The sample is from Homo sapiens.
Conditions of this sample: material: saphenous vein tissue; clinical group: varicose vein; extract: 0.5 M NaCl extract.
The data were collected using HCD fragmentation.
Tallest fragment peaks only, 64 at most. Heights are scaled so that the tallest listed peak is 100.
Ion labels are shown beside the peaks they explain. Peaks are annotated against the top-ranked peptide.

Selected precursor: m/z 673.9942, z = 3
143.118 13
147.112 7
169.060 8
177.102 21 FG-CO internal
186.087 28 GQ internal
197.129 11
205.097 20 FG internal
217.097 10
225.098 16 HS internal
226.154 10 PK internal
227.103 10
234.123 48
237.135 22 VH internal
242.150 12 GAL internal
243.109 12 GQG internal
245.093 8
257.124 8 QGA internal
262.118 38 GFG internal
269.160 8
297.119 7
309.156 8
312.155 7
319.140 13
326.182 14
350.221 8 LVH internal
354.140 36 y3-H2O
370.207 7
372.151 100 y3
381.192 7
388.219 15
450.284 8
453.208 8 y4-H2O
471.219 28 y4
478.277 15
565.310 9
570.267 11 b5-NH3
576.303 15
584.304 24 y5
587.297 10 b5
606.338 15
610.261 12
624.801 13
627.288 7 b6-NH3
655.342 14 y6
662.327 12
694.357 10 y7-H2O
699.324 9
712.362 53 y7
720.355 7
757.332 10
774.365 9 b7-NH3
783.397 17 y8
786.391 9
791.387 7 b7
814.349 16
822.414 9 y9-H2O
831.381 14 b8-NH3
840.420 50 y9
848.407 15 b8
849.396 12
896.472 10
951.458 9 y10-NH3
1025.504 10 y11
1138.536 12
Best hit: (+43.01)-NFGPKGFGFGQGAGALVHSE (prob. 75%) or NFGPK(+43.01)GFGFGQGAGALVHSE (prob. 25%)
Positional isomers that this scan does not fully resolve.
Protein match: Cysteine and glycine-rich protein 1 (CSRP1, P21291)
Species: Homo sapiens